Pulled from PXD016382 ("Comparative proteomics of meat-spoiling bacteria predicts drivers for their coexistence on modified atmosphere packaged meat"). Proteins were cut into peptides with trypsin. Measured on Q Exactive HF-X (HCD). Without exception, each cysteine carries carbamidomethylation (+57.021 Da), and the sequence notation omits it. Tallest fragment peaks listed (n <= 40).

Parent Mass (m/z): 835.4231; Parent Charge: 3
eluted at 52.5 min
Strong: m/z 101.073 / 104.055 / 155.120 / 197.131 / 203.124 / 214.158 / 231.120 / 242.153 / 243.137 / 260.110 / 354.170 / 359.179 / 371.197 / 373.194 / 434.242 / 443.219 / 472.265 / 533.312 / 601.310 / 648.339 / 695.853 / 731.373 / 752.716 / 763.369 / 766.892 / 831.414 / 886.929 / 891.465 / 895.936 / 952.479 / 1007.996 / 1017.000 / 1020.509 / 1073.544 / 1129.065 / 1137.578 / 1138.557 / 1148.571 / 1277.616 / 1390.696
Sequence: VMQLEIEEAALEQEKDDVSATR
Reliability: 0.99
Mods: none
Formula: C104H174N28O41S
Theoretical neutral mass: 2503.2112 Da
Mass error: +14.5 ppm
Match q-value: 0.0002
Protein: Chaperone protein ClpB (clpB, A0A2X0QM83)
Residues: 418-439
Protein's organism: Brochothrix thermosphacta
Measured neutral mass: 2503.247 Da
Order not fixed by the main ion series: V1-M2, S19-R22
Assignments: 101.07 is Q immonium, 104.06 is M immonium, 203.12 is a2, 214.16 is QL-CO internal, 231.12 is b2, 242.15 is QL internal, 243.14 is LE internal, 260.11 is MQ internal, 359.18 is b3, 371.20 is QLE internal, 373.19 is MQL internal, 434.24 is y4, 443.22 is IEEA internal, 472.27 is b4, 533.31 is y5, 601.31 is b5, 648.34 is y6, 695.85 is y12^2+, 731.37 is y13^2+, 763.37 is y7, 766.89 is y14^2+, 831.41 is y15^2+, 886.93 is y16-H2O^2+, 891.47 is y8, 895.94 is y16^2+, 952.48 is y17^2+, 1008.00 is y18-H2O^2+, 1017.00 is y18^2+, 1020.51 is y9, 1073.54 is y19^2+, 1129.07 is y20-NH3^2+, 1137.58 is y20^2+, 1148.57 is y10, 1277.62 is y11, 1390.70 is y12